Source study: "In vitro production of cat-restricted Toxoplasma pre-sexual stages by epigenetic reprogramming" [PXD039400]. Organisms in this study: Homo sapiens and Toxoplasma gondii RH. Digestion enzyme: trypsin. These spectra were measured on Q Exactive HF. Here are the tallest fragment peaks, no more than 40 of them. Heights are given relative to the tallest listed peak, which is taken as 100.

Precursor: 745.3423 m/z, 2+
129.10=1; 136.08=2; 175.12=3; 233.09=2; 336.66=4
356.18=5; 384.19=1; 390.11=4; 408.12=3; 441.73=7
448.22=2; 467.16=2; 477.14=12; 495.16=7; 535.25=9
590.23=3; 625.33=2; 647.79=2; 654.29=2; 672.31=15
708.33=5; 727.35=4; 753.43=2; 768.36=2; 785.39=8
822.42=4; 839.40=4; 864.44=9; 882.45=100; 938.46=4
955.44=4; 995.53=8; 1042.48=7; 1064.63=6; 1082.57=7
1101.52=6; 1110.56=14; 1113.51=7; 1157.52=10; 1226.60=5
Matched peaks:
y1 +R: 175.12
y4 +SAD: 448.22
y5 +S: 535.25
y6 +H: 672.31
y6^2+: 336.66
y7 +L: 785.39
y8 +P: 882.45
y8^2+: 441.73
y9 +L: 995.53
y10 +S: 1082.57
b3 +C(pyrocam)TY: 408.12
b4 +S: 495.16
b8: 955.44
b9 +S: 1042.48
y6-H2O: 654.29
y7-NH3: 768.36
y7-H2O^2+: 384.19
y8-H2O: 864.44
b3-H2O: 390.11
b4-H2O: 477.14
b5-H2O: 590.23
a4: 467.16
Y immonium: 136.08
Putative IDs:
#1 C(pyrocam)TYSLPLHSSADR (70%)
#2 other (30%)